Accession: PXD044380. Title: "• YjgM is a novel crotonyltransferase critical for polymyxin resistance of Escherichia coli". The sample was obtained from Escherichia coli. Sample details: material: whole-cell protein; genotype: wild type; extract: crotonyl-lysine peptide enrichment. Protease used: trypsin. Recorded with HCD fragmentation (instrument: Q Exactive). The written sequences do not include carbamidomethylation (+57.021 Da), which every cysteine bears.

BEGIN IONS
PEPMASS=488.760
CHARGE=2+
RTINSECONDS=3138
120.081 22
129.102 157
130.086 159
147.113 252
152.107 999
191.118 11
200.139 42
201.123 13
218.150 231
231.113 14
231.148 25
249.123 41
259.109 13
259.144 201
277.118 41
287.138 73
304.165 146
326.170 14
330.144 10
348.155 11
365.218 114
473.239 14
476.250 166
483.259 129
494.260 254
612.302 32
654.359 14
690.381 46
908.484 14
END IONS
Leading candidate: QSAK(cr)EFAK (confidence 99%)
Formula: C44H69N11O14 | Monoisotopic mass: 975.5025 Da | Intensity explained: 56% | Protein: Protein TraC (traC, P18004) | Location: 761-768 | Order taken from the database: Q1-A3
Identified fragments: 147.113: y1+, 218.150: y2+, 365.218: y3+, 494.260: y4+, 690.381: y5+, 287.138: b3+, 483.259: b4+, 612.302: b5+, 129.102: y1-H2O+, 130.086: y1-NH3+, 200.139: y2-H2O+, 201.123: y2-NH3+, 476.250: y4-H2O+, 249.123: internal EF-CO, 259.109: internal EF-H2O, 277.118: internal EF, 326.170: internal K(cr)E, 330.144: internal EFA-H2O, 348.155: internal EFA, 473.239: internal K(cr)EF, 120.081: imm F